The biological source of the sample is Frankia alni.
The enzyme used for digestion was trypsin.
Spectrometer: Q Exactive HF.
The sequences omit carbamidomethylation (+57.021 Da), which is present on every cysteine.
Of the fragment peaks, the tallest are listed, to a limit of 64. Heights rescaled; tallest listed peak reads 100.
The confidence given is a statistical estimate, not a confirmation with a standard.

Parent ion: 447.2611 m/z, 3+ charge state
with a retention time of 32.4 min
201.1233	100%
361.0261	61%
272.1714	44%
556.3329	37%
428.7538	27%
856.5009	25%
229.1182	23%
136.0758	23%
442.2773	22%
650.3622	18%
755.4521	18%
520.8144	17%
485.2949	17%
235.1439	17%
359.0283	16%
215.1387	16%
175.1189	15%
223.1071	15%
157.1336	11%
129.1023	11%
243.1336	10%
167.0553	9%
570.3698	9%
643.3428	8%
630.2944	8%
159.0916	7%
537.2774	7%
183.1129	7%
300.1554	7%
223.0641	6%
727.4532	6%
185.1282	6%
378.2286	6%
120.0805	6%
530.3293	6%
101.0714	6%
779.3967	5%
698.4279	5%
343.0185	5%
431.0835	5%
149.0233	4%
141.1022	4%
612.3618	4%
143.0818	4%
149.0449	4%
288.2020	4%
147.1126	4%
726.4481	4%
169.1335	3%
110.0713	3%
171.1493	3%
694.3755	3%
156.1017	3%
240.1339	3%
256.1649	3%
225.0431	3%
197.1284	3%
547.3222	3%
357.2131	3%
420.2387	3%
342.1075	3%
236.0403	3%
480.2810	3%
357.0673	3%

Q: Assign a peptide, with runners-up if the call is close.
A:
1. DLAAITGQKPAVR (confident, 99%)

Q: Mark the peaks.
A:
101.07	imm Q
143.08	internal AA
157.13	internal LA-CO
175.12	y1
185.13	internal LA
197.13	internal IT-H2O
201.12	a2
215.14	internal IT
229.12	b2
256.16	internal LAA
300.16	b3
357.21	internal AAIT
378.23	y7²⁺
420.24	y8-NH3²⁺
428.75	y8²⁺
442.28	y4
485.29	y9²⁺
520.81	y10²⁺
547.32	y11-H2O²⁺
556.33	y11²⁺
570.37	y5
698.43	y6
755.45	y7
856.50	y8

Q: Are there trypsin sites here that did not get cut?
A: Zero.